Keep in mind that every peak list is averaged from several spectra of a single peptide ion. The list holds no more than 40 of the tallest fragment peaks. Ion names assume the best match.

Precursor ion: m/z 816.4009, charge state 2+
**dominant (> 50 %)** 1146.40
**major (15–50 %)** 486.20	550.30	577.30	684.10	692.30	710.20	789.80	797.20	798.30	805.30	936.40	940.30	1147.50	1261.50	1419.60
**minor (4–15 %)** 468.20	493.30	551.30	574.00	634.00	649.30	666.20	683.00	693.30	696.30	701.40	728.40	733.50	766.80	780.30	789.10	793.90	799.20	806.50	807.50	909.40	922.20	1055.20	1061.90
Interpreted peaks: 577.30 (y5); 692.30 (y6 +D); 805.30 (y7 +I); 936.40 (y8 +M); 1146.40 (y10 +PL); 574.00 (y10 2+); 1261.50 (y11 +D); 1419.60 (y13 +GT); 710.20 (y13 2+); 766.80 (y14 2+ +L); 486.20 (b5); 696.30 (b7 +PL); 940.30 (b9 +MI); 701.40 (y13-H2O 2+); 468.20 (b5-H2O); 693.30 (y6 M+1); 1147.50 (y10 M+1)
Rank 1: VLGTDPLMIDSAEDR
Conf.: 99%
Alternative assignments: none in contention
PTMs: none | Elemental formula: C68H114N18O26S | Calculated mass: 1630.7872 Da | Bond coverage: 8 of 14 | Organism: Schizosaccharomyces pombe | Stretches of unproven order: G3-T4, P6-L7, S11-R15

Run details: The biological material was derived from Schizosaccharomyces pombe. Fragment ions were generated by CID. MS2 resolution: low (0.5 m/z tolerance).